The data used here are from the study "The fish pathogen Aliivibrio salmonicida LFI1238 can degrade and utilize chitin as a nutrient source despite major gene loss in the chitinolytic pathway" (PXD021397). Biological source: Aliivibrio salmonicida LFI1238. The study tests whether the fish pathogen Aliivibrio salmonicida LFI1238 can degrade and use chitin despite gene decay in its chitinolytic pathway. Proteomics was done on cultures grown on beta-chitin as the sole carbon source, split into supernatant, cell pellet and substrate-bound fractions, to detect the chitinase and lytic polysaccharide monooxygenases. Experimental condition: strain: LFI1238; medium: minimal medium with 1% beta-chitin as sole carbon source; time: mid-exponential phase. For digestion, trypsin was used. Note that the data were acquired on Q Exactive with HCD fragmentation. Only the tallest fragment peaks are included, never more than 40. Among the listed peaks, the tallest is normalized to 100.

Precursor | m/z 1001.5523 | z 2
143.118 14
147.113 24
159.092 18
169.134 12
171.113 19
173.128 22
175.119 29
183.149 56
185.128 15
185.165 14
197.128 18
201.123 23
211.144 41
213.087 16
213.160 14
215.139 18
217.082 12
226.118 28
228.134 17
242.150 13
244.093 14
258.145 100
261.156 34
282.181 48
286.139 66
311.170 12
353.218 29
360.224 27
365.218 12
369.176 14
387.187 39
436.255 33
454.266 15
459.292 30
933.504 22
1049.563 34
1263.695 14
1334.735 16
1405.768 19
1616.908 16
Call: (cam)-DLTPIAATIADYGAIVVNK [outside chance]; or D(cam)LTPIAATIADYGAIVVNK [outside chance]
Too few site-determining ions to place the modification firmly.
Fragment matches for the leading candidate:
143.118 14 unknown
147.113 24 y1
159.092 18 unknown
169.134 12 unknown
171.113 19 unknown
173.128 22 unknown
175.119 29 unknown
183.149 56 int. PI-CO
185.128 15 int. IA
185.165 14 int. IV-CO
197.128 18 int. LT-H2O
201.123 23 unknown
211.144 41 int. PI
213.087 16 unknown
213.160 14 int. IV
215.139 18 int. LT
217.082 12 unknown
226.118 28 unknown
228.134 17 unknown
242.150 13 int. GAI
244.093 14 unknown
258.145 100 a2
261.156 34 y2
282.181 48 int. PIA
286.139 66 b2
311.170 12 unknown
353.218 29 int. PIAA
360.224 27 y3
365.218 12 unknown
369.176 14 b3-H2O
387.187 39 b3
436.255 33 unknown
454.266 15 int. PIAAT
459.292 30 y4
933.504 22 unknown
1049.563 34 y10
1263.695 14 y12
1334.735 16 y13
1405.768 19 y14
1616.908 16 unknown